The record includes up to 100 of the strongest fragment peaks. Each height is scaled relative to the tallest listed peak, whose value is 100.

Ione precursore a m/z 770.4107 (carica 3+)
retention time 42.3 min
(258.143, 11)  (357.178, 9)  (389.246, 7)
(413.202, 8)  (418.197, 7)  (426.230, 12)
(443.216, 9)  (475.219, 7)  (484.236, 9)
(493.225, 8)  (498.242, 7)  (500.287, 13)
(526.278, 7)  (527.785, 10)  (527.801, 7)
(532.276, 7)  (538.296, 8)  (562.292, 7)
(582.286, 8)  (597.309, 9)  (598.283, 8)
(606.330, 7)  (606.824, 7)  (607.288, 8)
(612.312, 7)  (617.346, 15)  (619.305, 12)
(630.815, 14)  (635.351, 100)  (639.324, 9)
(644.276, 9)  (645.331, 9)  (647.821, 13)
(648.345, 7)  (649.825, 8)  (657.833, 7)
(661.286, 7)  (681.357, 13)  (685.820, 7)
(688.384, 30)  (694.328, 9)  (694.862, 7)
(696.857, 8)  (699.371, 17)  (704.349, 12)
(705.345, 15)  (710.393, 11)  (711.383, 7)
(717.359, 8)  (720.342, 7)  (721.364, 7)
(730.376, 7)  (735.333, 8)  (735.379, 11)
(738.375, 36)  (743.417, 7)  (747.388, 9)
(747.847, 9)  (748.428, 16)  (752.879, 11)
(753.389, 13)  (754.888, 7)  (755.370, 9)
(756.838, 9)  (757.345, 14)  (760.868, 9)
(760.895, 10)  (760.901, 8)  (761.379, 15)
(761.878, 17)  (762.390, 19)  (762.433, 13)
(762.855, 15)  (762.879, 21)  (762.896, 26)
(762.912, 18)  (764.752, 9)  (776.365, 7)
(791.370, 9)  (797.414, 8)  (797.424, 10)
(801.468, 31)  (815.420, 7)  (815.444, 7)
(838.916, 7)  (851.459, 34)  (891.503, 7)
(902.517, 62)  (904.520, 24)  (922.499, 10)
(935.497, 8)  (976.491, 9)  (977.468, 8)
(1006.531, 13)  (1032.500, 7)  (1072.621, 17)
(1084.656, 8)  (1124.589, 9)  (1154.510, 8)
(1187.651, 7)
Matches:
- IHGISTELAEADGITLAEVLEK (prob. 99%)
Mods: none; Calculated monoisotopic mass: 2308.2162 Da; Share of listed intensity explained: 28%; Bond coverage: 12 of 21; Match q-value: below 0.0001; Order taken from the database: I1-E7, E18-V19, L20-K22
Fragment annotation:
902.517	y8
738.375	b7
851.459	b8
801.468	y7
688.384	y6
1072.621	y10
617.346	y5
647.821	b13++
704.349	b14++
426.230	b8++
619.305	b12++
258.143	y2-H2O
922.499	b9
357.178	internal ADGI
1187.651	y11
526.278	b10++
721.364	y14-NH3++
754.888	b15++
527.801	y10-H2O++
389.246	y3

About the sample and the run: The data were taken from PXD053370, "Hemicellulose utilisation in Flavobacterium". The sample under study is from Flavobacterium sp. F52. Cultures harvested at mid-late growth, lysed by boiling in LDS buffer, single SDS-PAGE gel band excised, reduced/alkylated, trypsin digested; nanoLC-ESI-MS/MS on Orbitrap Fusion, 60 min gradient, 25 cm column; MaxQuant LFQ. Experimental condition: material: whole cells; medium: minimal A medium with glucose. The proteins were cleaved with trypsin. MS/MS acquired on Orbitrap Fusion.